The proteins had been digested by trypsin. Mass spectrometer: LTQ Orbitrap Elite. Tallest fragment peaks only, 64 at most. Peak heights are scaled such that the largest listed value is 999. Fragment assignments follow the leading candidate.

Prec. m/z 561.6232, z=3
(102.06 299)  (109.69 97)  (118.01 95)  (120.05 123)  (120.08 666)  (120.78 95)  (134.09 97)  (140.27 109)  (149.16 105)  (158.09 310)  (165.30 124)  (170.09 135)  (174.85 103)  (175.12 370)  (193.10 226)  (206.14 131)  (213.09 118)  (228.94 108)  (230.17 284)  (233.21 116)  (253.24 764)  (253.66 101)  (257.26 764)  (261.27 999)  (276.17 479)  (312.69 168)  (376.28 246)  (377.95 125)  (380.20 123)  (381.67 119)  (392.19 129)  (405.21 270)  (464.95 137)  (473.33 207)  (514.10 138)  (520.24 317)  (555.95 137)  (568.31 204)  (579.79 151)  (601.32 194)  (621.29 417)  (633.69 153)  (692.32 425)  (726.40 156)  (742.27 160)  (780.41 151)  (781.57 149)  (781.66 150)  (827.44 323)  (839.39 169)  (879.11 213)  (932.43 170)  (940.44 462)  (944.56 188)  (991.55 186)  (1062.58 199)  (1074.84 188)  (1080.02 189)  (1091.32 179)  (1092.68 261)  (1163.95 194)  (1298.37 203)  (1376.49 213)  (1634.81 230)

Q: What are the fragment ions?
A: 175.12 y1+ +R, 276.17 y2+ +T, 405.21 y3+ +E, 520.24 y4+ +D, 621.29 y5+ +T, 692.32 y6+ +A, 839.39 y7+ +F, 940.44 y8+ +T, 991.55 b6+, 1062.58 b7+ +A, 158.09 y1-NH3+, 726.40 b4-NH3+, 827.44 b5-NH3+, 555.95 precursor-NH3+++, 102.06 imm E, 120.08 imm F, 230.17 whole tag

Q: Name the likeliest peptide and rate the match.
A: (tmt)-IREDTFATDETR
Estimated confidence: 0.99

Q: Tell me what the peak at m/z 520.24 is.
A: At m/z 520.24 the ion is y4+, which denotes the last 4 residues (DETR), charge 1+.

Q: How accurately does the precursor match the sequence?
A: The calculated m/z equals 561.6231; accordingly, the error equals +0.2 ppm.